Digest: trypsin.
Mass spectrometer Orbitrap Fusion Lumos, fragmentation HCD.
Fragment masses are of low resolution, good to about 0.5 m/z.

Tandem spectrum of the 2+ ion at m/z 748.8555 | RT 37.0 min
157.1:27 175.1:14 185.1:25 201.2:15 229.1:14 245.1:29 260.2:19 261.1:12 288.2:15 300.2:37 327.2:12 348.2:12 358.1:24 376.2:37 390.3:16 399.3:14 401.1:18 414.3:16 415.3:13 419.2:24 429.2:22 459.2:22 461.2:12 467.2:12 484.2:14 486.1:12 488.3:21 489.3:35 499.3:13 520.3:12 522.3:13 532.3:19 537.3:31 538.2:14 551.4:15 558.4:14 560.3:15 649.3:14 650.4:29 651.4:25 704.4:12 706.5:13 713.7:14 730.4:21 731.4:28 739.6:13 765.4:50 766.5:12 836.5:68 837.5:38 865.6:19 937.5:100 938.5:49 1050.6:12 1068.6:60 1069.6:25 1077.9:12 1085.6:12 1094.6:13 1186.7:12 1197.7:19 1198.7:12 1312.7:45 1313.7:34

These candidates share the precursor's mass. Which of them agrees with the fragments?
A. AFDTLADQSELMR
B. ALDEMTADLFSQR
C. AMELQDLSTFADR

B, ALDEMTADLFSQR.

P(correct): 99%
Annotated peaks: {"175.1": "y1", "390.3": "y3", "537.3": "y4", "650.4": "y5", "765.4": "y6", "836.5": "y7", "937.5": "y8", "1068.6": "y9", "1197.7": "y10", "1312.7": "y11", "713.7": "y12^2+", "185.1": "b2", "300.2": "b3", "429.2": "b4", "560.3": "b5", "520.3": "y4-NH3", "1050.6": "y9-H2O", "532.3": "a5", "157.1": "a2 or y1-H2O", "538.2": "y4 isotope", "766.5": "y6 isotope", "837.5": "y7 isotope", "938.5": "y8 isotope", "1069.6": "y9 isotope", "1198.7": "y10 isotope", "1313.7": "y11 isotope"}